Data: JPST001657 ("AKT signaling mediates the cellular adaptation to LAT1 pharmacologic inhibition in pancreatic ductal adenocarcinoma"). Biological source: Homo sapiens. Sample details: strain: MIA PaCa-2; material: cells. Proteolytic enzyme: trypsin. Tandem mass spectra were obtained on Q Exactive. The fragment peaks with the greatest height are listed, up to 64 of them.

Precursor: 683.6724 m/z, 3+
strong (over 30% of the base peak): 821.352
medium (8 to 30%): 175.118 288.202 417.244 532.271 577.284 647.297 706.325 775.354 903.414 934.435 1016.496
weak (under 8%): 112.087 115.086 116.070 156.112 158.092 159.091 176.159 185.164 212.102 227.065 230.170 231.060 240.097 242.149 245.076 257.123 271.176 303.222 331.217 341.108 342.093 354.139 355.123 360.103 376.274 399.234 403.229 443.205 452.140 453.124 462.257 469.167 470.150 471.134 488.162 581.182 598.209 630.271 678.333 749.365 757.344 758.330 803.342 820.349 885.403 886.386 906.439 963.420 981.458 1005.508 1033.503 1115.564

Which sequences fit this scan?
1. (+229.16)-TMDEDIVIQQDDEIR [99%]

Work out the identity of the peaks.
112.087 imm(R-NH3), 158.092 y1-NH3, 175.118 y1, 227.065 int. DE-H2O, 230.170 cleaved tag, 231.060 int. DD, 242.149 int. IQ, 245.076 int. DE, 257.123 int. QQ, 271.176 y2-NH3, 288.202 y2, 303.222 a1, 331.217 b1, 342.093 int. DED-H2O, 360.103 int. DED, 399.234 y3-H2O, 417.244 y3, 443.205 y7-H2O^2+, 462.257 b2, 488.162 int. QDDE, 532.271 y4, 577.284 b3, 630.271 y5-NH3, 647.297 y5, 678.333 a4, 706.325 b4, 757.344 y6-H2O, 758.330 y6-NH3, 775.354 y6, 803.342 b5-H2O, 821.352 b5, 885.403 y7-H2O, 886.386 y7-NH3, 903.414 y7, 906.439 a6, 934.435 b6, 1005.508 a7, 1016.496 y8, 1033.503 b7, 1115.564 y9

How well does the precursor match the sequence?
A theoretical m/z of 683.6718 puts the error at +0.9 ppm.

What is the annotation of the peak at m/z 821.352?
The peak at m/z 821.352 comes from b5, that is, the first 5 residues (TMDED), charge 1+.

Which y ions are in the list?
y1, y2, y3, y4, y5, y6, y7, y8 and y9.